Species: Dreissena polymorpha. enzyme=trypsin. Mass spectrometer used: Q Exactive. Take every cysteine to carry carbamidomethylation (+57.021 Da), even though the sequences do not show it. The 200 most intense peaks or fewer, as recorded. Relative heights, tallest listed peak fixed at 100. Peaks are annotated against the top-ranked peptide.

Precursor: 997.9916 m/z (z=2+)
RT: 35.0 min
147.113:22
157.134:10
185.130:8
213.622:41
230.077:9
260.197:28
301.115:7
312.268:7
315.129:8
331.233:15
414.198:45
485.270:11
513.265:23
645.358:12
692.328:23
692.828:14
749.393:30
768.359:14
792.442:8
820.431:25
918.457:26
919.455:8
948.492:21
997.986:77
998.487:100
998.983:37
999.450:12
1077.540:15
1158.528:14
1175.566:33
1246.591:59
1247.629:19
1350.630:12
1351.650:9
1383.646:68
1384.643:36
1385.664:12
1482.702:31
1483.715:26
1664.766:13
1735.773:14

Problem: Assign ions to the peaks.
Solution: y1+ +K (147.11), y2+ +I (260.20), y3+ +A (331.23), y6+ +NAE (645.36), y9+ +SGE (918.46), y11+ +QE (1175.57), y12+ +A (1246.59), y13+ +H (1383.65), y13++ (692.33), y14+ +V (1482.70), b2+ +IA (185.13), b4+ +ND (414.20), b5+ +V (513.27), b7+ +VH (749.39), b8+ +A (820.43), b9+ +Q (948.49), b10+ +E (1077.54), b13+ +SGE (1350.63), b15++ +NA (768.36), b16+ +E (1664.77), b17+ +A (1735.77), y11-NH3+ (1158.53), a2+ (157.13), a5+ (485.27), a8+ (792.44), precursor++ (997.99), int. ND (230.08), int. AND (301.12), int. ENA (315.13), y13++ isotope (692.83), y9+ isotope (919.46), precursor++ isotope (998.49), precursor++ 2nd isotope (998.98), y13+ isotope (1384.64), y14+ isotope (1483.72)

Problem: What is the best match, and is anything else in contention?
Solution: IANDVVHAQESGENAEAIK
Confidence: 0.99